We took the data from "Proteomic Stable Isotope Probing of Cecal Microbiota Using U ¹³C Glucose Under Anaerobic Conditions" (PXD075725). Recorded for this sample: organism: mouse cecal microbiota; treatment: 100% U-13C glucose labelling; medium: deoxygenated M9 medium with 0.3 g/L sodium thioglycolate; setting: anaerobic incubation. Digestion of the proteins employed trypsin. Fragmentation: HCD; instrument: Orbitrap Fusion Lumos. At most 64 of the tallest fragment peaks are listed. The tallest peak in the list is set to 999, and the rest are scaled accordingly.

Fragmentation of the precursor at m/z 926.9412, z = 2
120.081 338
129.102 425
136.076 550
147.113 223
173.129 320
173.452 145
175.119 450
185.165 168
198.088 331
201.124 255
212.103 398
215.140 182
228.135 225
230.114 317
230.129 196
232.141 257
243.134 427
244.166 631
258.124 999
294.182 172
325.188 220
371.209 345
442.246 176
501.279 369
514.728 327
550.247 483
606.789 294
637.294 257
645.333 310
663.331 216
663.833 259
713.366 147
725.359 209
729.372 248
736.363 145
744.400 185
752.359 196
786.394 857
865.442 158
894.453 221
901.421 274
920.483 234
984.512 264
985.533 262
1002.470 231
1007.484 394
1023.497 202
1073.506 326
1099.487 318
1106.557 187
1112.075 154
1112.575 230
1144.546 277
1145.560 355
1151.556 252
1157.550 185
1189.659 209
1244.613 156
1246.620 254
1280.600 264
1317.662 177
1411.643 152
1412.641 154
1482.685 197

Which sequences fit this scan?
1) AWIAMEQETMEMVKR: very strong, 99%

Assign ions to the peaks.
175.119 is y1; 230.129 is a2; 258.124 is b2; 371.209 is b3; 442.246 is b4; 894.453 is y7; 1023.497 is y8; 1151.556 is y9; 1280.600 is y10; 1411.643 is y11; 1412.641 is y11 13C; 1482.685 is y12

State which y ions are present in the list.
y1, y7, y8, y9, y10, y11 and y12.